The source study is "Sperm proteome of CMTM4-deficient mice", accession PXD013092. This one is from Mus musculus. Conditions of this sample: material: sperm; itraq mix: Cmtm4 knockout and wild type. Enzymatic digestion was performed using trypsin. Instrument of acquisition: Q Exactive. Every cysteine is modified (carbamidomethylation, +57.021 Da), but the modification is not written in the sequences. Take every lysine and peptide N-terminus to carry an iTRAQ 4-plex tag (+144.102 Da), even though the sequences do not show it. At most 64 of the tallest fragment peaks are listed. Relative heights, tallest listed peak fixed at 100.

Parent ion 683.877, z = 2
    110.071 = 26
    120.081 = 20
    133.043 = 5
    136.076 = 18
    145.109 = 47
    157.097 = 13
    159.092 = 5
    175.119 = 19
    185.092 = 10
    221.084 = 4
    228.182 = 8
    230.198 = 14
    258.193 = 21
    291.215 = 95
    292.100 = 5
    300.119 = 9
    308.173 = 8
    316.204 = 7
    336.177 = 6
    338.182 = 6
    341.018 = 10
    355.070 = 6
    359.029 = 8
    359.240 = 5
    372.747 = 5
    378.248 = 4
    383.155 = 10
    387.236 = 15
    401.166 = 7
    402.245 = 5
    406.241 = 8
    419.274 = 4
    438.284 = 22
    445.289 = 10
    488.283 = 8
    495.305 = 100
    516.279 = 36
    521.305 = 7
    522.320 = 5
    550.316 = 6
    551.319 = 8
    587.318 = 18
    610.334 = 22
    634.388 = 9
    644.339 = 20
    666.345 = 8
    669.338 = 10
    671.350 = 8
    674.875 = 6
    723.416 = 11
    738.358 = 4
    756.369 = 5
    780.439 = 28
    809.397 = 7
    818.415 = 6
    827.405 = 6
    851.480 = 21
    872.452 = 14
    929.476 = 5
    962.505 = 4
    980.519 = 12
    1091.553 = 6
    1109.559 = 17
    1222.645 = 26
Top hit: LEEAGLDGFK (0.99)
Modified residues: only the fixed ones; Elemental formula: C56[13C]6H99N13[15N]2O19; Theoretical neutral mass: 1365.7384 Da; Measured neutral mass: 1365.739 Da
Interpreted peaks: 120.081 = immonium F, 145.109 = tag ion, 230.198 = a1, 258.193 = b1, 291.215 = y1, 359.240 = a2, 387.236 = b2, 438.284 = y2, 488.283 = a3, 495.305 = y3, 516.279 = b3, 587.318 = b4, 610.334 = y4, 644.339 = b5, 674.875 = parent-H2O++, 723.416 = y5, 780.439 = y6, 851.480 = y7, 872.452 = b7, 929.476 = b8, 962.505 = y8-H2O, 980.519 = y8, 1091.553 = y9-H2O, 1109.559 = y9